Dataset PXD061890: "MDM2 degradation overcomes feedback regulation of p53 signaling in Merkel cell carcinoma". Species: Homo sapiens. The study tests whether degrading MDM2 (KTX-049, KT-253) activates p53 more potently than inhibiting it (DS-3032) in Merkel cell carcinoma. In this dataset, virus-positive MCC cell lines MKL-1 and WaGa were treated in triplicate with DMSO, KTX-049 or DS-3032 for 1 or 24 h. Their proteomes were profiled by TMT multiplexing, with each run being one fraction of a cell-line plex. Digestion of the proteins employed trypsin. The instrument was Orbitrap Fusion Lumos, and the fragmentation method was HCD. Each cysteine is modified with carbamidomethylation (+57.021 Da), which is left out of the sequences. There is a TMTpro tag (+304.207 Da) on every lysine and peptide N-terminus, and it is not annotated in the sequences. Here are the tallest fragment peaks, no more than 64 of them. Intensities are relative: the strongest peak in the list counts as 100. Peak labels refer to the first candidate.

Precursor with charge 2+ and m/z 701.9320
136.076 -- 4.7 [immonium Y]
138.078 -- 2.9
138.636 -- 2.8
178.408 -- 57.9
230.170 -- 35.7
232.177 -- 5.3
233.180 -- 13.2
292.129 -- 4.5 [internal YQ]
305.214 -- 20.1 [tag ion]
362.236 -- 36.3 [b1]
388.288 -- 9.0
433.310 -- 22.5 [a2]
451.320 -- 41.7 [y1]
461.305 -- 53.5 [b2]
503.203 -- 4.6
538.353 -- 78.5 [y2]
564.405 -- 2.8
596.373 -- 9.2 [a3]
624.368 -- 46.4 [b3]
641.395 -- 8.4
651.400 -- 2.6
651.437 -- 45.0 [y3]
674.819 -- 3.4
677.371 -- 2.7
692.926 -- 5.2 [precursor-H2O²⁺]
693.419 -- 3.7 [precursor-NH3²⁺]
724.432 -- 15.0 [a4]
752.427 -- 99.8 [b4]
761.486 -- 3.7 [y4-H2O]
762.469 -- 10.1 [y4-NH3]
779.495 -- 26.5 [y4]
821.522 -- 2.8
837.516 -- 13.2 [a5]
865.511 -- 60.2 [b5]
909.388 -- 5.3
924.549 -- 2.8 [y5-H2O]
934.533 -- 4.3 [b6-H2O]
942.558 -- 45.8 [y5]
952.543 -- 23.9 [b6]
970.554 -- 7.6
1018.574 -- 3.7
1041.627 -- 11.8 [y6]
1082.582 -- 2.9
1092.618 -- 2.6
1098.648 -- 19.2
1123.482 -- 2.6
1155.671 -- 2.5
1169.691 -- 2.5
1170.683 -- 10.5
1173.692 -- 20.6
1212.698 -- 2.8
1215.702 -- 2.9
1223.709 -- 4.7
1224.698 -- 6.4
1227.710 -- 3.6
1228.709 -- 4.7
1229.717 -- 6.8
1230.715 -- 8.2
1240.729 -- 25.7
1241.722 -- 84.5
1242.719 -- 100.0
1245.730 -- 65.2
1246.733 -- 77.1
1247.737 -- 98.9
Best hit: GVYQISK (prob. 99%)
Elemental formula: C52[13C]14H109N11[15N]4O17; Error: +1.2 ppm; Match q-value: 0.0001; Protein match: Echinoderm microtubule-associated protein-like 4 (EML4, Q9HC35); Species: Homo sapiens; Neutral mass: 1401.849 Da; Order taken from the database: none